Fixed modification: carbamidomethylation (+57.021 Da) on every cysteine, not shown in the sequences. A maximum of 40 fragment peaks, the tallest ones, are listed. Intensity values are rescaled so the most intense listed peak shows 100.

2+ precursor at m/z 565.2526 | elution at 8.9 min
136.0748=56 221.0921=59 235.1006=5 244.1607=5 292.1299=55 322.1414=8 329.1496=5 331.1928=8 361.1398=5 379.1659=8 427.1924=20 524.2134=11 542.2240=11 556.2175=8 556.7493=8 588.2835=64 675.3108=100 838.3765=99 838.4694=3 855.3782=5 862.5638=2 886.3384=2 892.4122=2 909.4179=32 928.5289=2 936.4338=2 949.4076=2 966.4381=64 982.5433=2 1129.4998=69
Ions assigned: 136.0748 -> Y immonium | 221.0921 -> b(2) | 244.1607 -> y(2) | 292.1299 -> b(3) | 322.1414 -> int(AYS) | 329.1496 -> y(6)-H2O++ | 331.1928 -> y(3) | 524.2134 -> b(5)-H2O | 542.2240 -> b(5) | 556.7493 -> parent-NH3++ | 588.2835 -> y(5) | 675.3108 -> y(6) | 838.3765 -> y(7) | 886.3384 -> b(8) | 909.4179 -> y(8) | 949.4076 -> y(9)-NH3 | 966.4381 -> y(9) | 1129.4998 -> parent
Candidates: {"YGAYSPCSPK": "very high, 99%"}
PTMs: only the fixed ones; Molecular formula: C50H72N12O16S; Calculated monoisotopic mass: 1128.4910 Da; Intensity explained: 91%; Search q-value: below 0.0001

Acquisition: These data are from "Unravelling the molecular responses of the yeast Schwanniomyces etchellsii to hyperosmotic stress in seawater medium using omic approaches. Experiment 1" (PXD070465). Cells lysed, protein cleaned on 1D SDS-PAGE gel, trypsin digestion; nanoLC C18, 45 min gradient, TripleTOF 6600plus in SWATH mode, spectral library from gel slices. Protein digestion was performed with trypsin. Spectra were acquired on TripleTOF 6600+.